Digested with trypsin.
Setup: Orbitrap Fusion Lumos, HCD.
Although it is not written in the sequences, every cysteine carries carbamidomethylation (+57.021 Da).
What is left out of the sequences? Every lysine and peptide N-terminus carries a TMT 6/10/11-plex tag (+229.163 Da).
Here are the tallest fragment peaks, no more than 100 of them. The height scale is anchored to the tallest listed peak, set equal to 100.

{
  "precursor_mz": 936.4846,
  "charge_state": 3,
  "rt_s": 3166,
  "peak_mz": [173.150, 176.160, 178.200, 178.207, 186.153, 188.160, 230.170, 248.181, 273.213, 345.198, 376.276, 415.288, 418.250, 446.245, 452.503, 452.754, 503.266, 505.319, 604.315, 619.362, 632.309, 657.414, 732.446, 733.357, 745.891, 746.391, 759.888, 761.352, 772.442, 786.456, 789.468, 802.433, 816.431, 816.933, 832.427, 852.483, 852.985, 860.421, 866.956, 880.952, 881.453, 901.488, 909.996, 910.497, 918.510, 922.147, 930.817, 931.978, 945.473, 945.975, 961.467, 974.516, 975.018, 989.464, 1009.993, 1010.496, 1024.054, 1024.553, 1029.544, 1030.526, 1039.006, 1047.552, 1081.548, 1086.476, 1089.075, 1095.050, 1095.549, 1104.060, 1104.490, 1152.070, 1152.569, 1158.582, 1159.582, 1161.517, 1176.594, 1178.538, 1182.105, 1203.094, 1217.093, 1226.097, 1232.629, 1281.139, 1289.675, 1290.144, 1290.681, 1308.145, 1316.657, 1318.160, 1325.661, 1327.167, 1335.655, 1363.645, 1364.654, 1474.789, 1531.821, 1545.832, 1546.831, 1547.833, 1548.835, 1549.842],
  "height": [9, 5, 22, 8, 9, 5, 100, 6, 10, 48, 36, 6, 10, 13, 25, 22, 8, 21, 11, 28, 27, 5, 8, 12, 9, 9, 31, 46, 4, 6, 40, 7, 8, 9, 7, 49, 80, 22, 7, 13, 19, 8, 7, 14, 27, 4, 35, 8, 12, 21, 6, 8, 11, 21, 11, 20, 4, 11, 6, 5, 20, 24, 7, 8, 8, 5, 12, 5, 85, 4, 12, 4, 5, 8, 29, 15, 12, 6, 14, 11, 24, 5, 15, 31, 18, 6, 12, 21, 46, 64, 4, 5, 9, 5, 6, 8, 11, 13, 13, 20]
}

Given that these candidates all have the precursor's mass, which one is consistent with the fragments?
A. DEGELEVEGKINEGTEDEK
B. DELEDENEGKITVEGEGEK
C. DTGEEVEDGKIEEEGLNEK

Final answer: C, DTGEEVEDGKIEEEGLNEK.

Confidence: 99%
Matched peaks: 230.170: cleaved tag; 345.198: b1; 376.276: y1; 415.288: int(GK); 418.250: a2; 446.245: b2; 503.266: b3; 505.319: y2; 604.315: a4; 619.362: y3; 632.309: b4; 657.414: int(GKIE); 732.446: y4; 733.357: a5; 759.888: b10++; 761.352: b5; 772.442: y5-NH3; 789.468: y5; 816.431: b11++; 816.933: b11++ M+1; 832.427: a6; 852.483: y11++; 852.985: y11++ M+1; 860.421: b6; 880.952: b12++; 881.453: b12++ M+1; 901.488: y6-NH3; 909.996: y12++; 910.497: y12++ M+1; 918.510: y6; 930.817: precursor-NH3+++; 945.473: b13++; 945.975: b13++ M+1; 961.467: a7; 974.516: y13++; 975.018: y13++ M+1; 989.464: b7; 1009.993: b14++; 1010.496: b14++ M+1; 1024.054: y14++; 1029.544: y7-H2O; 1030.526: y7-NH3; 1047.552: y7; 1086.476: b8-H2O; 1095.050: b16++; 1104.490: b8; 1152.070: b17++; 1158.582: y8-H2O; 1159.582: y8-H2O M+1; 1161.517: b9; 1176.594: y8; 1289.675: y9; 1290.681: y9 M+1